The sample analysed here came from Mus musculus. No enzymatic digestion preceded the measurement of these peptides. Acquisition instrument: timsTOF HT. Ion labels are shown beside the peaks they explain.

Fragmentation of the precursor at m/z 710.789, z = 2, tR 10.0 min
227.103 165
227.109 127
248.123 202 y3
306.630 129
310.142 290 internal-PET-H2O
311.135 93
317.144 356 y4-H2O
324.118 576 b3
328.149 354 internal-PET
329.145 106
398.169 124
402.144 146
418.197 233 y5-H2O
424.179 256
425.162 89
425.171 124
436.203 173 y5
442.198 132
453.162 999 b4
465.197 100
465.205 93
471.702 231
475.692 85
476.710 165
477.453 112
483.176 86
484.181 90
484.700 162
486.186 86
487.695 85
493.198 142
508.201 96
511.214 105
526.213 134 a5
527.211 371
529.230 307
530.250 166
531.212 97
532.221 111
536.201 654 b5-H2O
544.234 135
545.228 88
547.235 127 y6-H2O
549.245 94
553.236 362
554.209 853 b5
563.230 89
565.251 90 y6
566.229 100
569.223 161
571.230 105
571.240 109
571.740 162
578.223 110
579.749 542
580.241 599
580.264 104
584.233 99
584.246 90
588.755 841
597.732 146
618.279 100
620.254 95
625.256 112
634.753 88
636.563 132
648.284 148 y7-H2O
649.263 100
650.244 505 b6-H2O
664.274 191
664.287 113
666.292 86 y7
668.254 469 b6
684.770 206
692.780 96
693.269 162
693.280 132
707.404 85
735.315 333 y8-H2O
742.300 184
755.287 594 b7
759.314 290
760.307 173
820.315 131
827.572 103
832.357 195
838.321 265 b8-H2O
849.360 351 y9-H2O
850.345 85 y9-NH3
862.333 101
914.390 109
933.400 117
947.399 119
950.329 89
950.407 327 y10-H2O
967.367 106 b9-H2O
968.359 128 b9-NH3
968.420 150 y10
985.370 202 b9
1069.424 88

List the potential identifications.
[Gln->pyro-Glu]-QDPETNSTETSGTA
Est. probability: 99%